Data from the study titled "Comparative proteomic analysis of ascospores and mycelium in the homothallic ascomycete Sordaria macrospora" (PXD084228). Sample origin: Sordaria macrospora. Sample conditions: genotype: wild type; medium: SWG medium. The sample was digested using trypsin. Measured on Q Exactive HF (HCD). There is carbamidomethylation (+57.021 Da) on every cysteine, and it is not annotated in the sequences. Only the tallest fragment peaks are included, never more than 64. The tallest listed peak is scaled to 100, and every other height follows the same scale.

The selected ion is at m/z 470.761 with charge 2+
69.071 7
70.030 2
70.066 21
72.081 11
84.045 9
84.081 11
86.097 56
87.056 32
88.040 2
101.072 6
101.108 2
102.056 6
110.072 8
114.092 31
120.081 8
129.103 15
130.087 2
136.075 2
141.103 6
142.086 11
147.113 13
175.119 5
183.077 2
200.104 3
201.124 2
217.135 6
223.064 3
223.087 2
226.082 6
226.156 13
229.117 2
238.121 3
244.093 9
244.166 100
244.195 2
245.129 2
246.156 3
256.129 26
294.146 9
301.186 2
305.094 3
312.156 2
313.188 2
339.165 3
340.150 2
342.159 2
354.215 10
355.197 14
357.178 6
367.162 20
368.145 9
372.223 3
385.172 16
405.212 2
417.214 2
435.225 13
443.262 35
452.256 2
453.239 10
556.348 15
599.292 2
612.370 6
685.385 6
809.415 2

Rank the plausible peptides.
* [+27.9949]-INEIAQPK, probability 85%
* other, probability 15%

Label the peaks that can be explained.
  147.113 y1
  244.166 y2
  372.223 y3
  443.262 y4
  556.348 y5
  685.385 y6
  142.086 b1
  256.129 b2
  385.172 b3
  129.103 y1-H2O
  130.087 y1-NH3
  226.156 y2-H2O
  354.215 y3-H2O
  355.197 y3-NH3
  238.121 b2-H2O
  367.162 b3-H2O
  368.145 b3-NH3
  114.092 a1
  357.178 a3
  200.104 internal AQ
  226.082 internal NE-H2O
  244.093 internal NE
  313.188 internal IAQ
  70.066 immonium P
  84.045 immonium E-H2O
  84.081 immonium K-NH3
  86.097 immonium L/I
  87.056 immonium N
  101.072 immonium Q
  101.108 immonium K
  102.056 immonium E

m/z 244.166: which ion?
The ion observed at m/z 244.166 is y2. It represents the last 2 residues (PK), charge 1+.

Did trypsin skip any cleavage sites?
Missed sites: 0.